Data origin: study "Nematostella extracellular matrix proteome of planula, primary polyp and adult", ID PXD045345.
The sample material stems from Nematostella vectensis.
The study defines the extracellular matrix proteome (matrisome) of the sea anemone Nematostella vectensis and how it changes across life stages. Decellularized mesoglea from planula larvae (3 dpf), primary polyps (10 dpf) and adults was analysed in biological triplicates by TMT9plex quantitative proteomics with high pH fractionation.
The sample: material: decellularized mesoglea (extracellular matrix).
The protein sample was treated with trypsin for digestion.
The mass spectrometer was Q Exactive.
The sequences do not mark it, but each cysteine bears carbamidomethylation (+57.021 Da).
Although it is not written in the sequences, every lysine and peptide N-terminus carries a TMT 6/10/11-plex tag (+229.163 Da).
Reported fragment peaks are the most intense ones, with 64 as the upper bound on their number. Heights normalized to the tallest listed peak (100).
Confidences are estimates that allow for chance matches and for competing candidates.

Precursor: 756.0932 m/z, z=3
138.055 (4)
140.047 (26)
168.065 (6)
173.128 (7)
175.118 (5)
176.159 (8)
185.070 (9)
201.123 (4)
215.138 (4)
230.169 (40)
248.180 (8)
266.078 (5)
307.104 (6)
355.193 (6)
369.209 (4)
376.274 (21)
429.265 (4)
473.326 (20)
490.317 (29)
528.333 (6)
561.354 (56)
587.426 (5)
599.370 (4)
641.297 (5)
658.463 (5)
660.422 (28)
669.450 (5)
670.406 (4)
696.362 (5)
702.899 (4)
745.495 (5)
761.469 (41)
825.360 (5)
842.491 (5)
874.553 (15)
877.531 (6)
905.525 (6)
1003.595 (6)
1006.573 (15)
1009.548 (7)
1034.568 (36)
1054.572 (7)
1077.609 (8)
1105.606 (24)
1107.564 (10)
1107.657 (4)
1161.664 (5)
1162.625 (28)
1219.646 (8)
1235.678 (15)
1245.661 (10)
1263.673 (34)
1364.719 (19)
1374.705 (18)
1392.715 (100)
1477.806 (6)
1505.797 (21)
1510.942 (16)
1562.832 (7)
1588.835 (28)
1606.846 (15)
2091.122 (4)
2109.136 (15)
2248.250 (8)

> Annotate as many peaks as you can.
y1 +K (376.27), y2 +N (490.32), y3 +A (561.35), y4 +V (660.42), y5 +T (761.47), y6 +I (874.55), y7 +E (1003.60), y9 +GT (1161.66), b1 +K (587.43), b2 +A (658.46), b3 +S (745.50), b4 +C (905.53), b5 +E (1034.57), b6 +A (1105.61), b7 +G (1162.63), b8 +T (1263.67), b9 +E (1392.72), b10 +I (1505.80), b11 +T (1606.85), y6-NH3++ (429.27), b8-H2O (1245.66), b9-H2O (1374.71), b11-H2O (1588.84), a4 (877.53), a5 (1006.57), a6 (1077.61), a8 (1235.68), a9 (1364.72), a10 (1477.81), internal-TV-CO (173.13), internal-TV (201.12), internal-IT (215.14), tag ion (230.17)

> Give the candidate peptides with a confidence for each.
KASCEAGTEITVANK
Probability: 0.99

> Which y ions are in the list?
y1, y2, y3, y4, y5, y6, y7 and y9.

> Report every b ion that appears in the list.
b1, b2, b3, b4, b5, b6, b7, b8, b9, b10 and b11.